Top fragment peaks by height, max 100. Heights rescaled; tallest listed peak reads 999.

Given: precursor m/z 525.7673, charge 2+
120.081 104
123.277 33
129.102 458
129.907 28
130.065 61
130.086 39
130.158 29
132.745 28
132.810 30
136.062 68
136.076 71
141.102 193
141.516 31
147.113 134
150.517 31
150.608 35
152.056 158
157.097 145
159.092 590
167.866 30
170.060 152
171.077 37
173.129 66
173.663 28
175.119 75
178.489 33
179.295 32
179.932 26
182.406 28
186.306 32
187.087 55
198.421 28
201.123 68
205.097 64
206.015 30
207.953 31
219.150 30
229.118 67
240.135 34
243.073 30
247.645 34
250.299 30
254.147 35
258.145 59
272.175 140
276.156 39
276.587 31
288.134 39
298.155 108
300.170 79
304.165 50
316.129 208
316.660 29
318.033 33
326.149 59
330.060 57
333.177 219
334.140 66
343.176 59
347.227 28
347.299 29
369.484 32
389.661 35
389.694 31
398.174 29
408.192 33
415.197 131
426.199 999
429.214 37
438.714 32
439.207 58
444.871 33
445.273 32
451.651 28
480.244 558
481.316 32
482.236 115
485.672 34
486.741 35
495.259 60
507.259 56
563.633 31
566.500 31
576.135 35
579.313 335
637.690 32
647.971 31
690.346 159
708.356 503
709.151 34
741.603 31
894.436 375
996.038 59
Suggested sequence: [Carbamyl]-LWEVFGEK
Match confidence: 0.99
Formula: C50H71N11O14
Calculated monoisotopic mass: 1049.5182 Da
Residues the ladder does not order: none
Annotation: 120.08 = F immonium, 129.10 = a1, 130.09 = y1-NH3, 147.11 = y1, 157.10 = b1, 159.09 = W immonium, 201.12 = int EV-CO, 205.10 = int FG, 229.12 = int EV, 258.15 = y2-H2O, 276.16 = y2, 288.13 = int WE-CO, 304.17 = int VFG, 316.13 = int WE, 333.18 = y3, 334.14 = int FGE, 343.18 = b2, 415.20 = int WEV, 438.71 = y7-H2O++, 439.21 = y7-NH3++, 480.24 = y4, 579.31 = y5, 690.35 = y6-H2O, 708.36 = y6, 894.44 = y7

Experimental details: Organism(s): Homo sapiens. Digest: trypsin. Acquired with HCD fragmentation.